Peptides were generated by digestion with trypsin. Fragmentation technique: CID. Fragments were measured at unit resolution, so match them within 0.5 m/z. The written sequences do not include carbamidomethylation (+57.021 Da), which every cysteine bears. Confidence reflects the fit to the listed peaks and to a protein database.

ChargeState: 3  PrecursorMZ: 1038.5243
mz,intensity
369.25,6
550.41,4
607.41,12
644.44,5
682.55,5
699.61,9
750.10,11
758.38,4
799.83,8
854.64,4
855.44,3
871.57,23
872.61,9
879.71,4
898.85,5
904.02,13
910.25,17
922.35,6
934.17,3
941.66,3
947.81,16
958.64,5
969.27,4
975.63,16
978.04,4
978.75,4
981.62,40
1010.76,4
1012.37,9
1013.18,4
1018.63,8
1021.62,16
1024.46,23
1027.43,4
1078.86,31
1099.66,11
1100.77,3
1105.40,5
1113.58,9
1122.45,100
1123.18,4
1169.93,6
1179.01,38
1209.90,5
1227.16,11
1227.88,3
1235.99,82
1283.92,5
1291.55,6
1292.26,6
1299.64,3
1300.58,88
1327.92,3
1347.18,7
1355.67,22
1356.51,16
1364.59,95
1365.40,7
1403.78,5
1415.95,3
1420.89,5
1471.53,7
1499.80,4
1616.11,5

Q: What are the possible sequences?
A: [+43.0058]-ETIQENLSNSLMLVTALNPHIGYENAAK
How sure: 90%

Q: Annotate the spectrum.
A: 1122.45 y21^2 | 1364.59 y25^2 | 1300.58 y24^2 | 1235.99 y23^2 | 981.62 y27^3 | 1179.01 y22^2 | 1078.86 y20^2 | 871.57 b7 | 910.25 y25^3 | 1021.62 y19^2 | 947.81 y26^3 | 904.02 y25-H2O^3 | 607.41 y11^2 | 1099.66 y10 | 750.10 y14^2 | 699.61 y13^2 | 872.61 b7 13C | 1471.53 y27^2 | 1347.18 b24-H2O^2 | 369.25 b3-H2O | 1403.78 b12 | 644.44 b5 | 958.64 b8 | 1420.89 y26^2 | 550.41 y10^2 | 978.04 y18^2 | 758.38 b6 | 1499.80 b13-NH3 | 1100.77 y10 13C

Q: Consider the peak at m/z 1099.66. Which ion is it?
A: m/z 1099.66 is due to y10, that is, the last 10 residues (PHIGYENAAK), charge 1+.

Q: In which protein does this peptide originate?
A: Fumarate hydratase class II (fumC, P07343), residues 394 to 421.

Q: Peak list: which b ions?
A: b5, b6, b7, b8 and b12.

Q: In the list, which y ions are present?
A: y10, y11, y13, y14, y18, y19, y20, y21, y22, y23, y24, y25, y26 and y27.